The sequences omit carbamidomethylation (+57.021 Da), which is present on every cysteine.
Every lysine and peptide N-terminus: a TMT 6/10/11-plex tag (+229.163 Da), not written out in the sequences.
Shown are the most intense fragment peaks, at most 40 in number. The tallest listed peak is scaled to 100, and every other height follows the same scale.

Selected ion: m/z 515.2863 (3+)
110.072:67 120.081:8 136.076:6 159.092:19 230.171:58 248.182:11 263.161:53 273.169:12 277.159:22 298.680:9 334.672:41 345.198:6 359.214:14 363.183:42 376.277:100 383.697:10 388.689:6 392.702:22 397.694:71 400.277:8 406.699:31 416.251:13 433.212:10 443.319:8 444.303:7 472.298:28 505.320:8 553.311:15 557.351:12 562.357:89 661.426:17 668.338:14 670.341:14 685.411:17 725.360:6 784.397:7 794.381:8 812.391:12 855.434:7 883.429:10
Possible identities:
1. WHN(deam)GSAVWK, 99%
Molecular formula: C67[13C]8H108N16[15N]2O17
Precursor error: +1.4 ppm
Intensity explained: 73%
From protein: Steryl-sulfatase (Sts, P50427)
Species: Mus musculus
Stretches of unproven order: none
Marked peaks:
110.072: Imm-H
159.092: Imm-W
230.171: intact tag
273.169: y2-NH3++
277.159: b2++
334.672: b3++
363.183: b4++
376.277: y1
397.694: b5-H2O++
406.699: b5++
416.251: b1
433.212: b6-H2O++
553.311: b2
562.357: y2
661.426: y3
668.338: b3
725.360: b4
784.397: a5
794.381: b5-H2O
812.391: b5
855.434: a6
883.429: b6

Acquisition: This one is from Mus musculus.